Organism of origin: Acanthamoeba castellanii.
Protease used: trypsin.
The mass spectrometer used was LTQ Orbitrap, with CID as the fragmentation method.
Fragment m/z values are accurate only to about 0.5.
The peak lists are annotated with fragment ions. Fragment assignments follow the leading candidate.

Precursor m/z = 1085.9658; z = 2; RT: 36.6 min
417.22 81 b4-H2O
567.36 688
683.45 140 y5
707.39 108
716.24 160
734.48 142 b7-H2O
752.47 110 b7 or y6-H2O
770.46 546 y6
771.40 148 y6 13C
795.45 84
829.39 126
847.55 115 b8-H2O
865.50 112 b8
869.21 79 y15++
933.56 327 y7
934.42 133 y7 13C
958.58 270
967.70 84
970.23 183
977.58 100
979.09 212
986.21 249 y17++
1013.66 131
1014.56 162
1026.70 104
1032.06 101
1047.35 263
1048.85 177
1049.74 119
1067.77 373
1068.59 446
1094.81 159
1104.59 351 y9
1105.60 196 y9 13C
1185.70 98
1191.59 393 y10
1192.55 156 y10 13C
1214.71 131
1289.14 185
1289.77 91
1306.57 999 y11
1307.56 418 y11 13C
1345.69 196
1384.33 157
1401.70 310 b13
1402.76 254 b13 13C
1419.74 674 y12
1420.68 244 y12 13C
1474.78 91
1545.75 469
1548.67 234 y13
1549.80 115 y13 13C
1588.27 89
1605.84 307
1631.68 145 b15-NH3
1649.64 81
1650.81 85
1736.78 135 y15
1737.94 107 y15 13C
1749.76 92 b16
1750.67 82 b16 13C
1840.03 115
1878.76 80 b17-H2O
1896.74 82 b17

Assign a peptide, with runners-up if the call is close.
EAYASTEIDSGNYSC(cam)TFQK, probability 0.99

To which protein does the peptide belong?
Inosineuridine preferring nucleoside hydrolase family protein (ACA1_101060, L8GG65), residues 101 to 119.

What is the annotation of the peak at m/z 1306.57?
At m/z 1306.57: y11, corresponding to the last 11 residues (DSGNYSCTFQK), charge 1+.